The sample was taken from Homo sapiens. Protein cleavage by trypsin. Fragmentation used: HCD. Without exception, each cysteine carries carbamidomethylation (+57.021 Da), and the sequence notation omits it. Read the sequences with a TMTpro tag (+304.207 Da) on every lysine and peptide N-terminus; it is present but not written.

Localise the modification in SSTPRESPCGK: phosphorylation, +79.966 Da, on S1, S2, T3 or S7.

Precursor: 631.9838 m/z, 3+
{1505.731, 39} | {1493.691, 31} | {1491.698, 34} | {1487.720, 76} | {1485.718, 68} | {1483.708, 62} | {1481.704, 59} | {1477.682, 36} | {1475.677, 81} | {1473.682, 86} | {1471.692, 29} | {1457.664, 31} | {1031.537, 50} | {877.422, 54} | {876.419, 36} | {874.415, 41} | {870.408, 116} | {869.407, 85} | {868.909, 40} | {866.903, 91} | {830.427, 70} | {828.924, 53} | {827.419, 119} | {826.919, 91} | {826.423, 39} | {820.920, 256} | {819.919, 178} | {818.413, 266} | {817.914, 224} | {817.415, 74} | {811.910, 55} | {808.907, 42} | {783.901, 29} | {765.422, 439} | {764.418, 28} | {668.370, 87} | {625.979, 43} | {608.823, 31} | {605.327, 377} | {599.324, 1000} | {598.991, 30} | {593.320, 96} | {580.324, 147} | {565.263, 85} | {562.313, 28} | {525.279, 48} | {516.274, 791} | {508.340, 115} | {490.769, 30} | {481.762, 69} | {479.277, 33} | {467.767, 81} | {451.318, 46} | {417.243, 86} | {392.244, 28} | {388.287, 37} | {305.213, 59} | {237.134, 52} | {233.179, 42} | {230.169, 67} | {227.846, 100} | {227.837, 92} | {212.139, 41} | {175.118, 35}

S7 accounts for b5 2+ at 417.243, b6 2+ at 481.762 and b3 at 580.324, which T3 cannot do. Evidence: b5 2+ at 417.243, b6 2+ at 481.762 and b3 at 580.324. Fits S7. Does not fit S2. A modification at S7 accounts for b5 2+ at 417.243, b6 2+ at 481.762 and b3 at 580.324, whereas one at S1 does not. Site assignment: S7 (SSTPRES[Phospho]PCGK).

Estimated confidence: near certain
Explained peaks:
* 305.213 = whole tag
* 392.244 = b1
* 417.243 = b5 2+
* 451.318 = y1
* 479.277 = b2
* 481.762 = b6 2+
* 508.340 = y2
* 516.274 = b7-H3PO4 2+
* 562.313 = b3-H2O
* 565.263 = b7 2+
* 580.324 = b3
* 599.324 = prec-H3PO4 3+
* 608.823 = y8-H3PO4 2+
* 625.979 = prec-H2O 3+
* 668.370 = y3
* 765.422 = y4
* 1031.537 = b7-H3PO4